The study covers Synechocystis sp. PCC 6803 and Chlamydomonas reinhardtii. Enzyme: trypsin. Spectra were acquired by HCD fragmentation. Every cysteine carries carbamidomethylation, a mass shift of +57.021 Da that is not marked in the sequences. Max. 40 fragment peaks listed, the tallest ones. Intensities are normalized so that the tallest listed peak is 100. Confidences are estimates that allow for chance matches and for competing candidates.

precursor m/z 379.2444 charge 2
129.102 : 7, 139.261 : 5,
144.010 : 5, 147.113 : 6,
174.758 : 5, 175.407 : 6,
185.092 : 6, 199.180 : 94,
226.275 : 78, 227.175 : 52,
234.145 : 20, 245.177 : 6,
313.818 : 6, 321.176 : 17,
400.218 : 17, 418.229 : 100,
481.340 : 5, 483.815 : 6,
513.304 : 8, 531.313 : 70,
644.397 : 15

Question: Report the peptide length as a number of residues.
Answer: The peptide has 7 residues.

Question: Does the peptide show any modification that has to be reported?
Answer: No reportable modification.

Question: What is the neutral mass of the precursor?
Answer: 756.474 Da = 2 × (m/z − 1.00728).

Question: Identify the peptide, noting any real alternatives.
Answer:
- LLLPSSK 99%

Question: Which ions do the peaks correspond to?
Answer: {"129.10": "y1-H2O", "147.11": "y1", "185.09": "int. PS", "199.18": "a2", "227.18": "b2", "234.15": "y2", "321.18": "y3", "400.22": "y4-H2O", "418.23": "y4", "513.30": "y5-H2O", "531.31": "y5", "644.40": "y6"}

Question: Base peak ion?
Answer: The peak at m/z 418.229 is y4: the last 4 residues (PSSK), charge 1+.

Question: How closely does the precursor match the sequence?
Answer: With a calculated m/z of 379.2445, the error comes to -0.4 ppm.

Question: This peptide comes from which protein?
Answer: Uncharacterized protein (CHLRE_16g659950v5, A8J8M5, Chlamydomonas reinhardtii), residues 667 to 673; the same sequence is also encoded elsewhere (other genes: 2).